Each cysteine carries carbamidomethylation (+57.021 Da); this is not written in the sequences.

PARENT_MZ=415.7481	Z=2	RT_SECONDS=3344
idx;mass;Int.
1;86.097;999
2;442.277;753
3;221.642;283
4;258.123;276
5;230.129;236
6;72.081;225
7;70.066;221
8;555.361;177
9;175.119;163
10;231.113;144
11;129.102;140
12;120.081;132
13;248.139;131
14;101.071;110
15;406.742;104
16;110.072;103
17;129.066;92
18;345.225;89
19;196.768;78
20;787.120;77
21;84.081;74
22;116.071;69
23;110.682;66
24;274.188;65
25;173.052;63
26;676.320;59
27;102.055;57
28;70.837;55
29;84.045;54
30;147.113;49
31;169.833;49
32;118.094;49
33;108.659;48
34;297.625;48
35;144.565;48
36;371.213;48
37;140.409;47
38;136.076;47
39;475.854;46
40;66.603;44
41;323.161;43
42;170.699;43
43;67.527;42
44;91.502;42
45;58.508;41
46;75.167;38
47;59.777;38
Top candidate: QFLPAVR (probable) / QFIPAVR (outside chance)
These differ only by I and L, which have the same mass.
Molecular formula: C39H63N11O9
Monoisotopic mass: 829.4810 Da
Error: +0.8 ppm
Matched intensity: 64%
Observed mass: 829.482 Da
Order not fixed by the main ion series: Q1-F2
Peak labels under the best match:
imm(P)	70.066
imm(V)	72.081
imm(Q-NH3)	84.045
imm(L/I)	86.097
a1	101.071
imm(F)	120.081
y1	175.119
y4^2	221.642
a2	248.139
b2-H2O	258.123
y2	274.188
y3	345.225
p-H2O^2	406.742
y4	442.277
y5	555.361

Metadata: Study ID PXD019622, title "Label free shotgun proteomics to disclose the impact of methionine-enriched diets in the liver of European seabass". The origin of the sample is Dicentrarchus labrax. Conditions of this sample: material: liver; time: 85 days of feeding. Digested with trypsin. These spectra were measured on Q Exactive.